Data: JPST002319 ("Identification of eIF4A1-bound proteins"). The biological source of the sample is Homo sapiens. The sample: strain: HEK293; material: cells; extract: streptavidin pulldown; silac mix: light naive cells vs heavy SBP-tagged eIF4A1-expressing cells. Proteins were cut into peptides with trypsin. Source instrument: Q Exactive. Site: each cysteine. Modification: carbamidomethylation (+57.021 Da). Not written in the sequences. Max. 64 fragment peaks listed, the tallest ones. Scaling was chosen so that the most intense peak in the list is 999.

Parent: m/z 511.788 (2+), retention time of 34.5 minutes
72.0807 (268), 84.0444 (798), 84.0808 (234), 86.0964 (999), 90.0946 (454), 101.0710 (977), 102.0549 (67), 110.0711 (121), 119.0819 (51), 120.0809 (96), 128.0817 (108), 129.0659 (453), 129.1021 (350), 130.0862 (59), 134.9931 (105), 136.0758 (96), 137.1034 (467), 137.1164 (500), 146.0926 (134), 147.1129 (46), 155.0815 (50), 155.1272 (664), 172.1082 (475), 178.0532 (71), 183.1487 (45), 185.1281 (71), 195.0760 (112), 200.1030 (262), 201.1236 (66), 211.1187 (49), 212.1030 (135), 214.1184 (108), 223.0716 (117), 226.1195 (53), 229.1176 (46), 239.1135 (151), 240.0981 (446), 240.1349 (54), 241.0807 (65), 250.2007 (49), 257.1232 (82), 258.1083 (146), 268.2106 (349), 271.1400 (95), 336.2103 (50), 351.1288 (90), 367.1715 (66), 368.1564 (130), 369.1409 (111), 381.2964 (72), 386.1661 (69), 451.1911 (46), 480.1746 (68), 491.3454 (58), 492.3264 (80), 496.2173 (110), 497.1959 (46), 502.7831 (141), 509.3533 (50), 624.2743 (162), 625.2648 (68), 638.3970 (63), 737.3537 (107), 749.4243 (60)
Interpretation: QQQEQLLK[+8.0142]
Reliability: confident, 99%
Next best: -
Formula: C37[13C]6H75N11[15N]2O15; Matched intensity: 55%; Bonds covered: 6 of 7; Protein: Protein PRRC2A (PRRC2A, P48634); Residues: 650-657
Peaks accounted for:
ion	m/z
imm. E-H2O	84.0444
imm. L/I	86.0964
a1	101.0710
imm. E	102.0549
y1-H2O	137.1164
y1	155.1272
b2-H2O	239.1135
b2-NH3	240.0981
y2-H2O	250.2007
b2	257.1232
int. QE	258.1083
y2	268.2106
b3-H2O	367.1715
b3-NH3	368.1564
y3	381.2964
int. QQE	386.1661
y4-H2O	491.3454
y4-NH3	492.3264
b4-H2O	496.2173
b4-NH3	497.1959
prec-H2O++	502.7831
y4	509.3533
b5-H2O	624.2743
y5	638.3970
b6-H2O	737.3537
y6-NH3	749.4243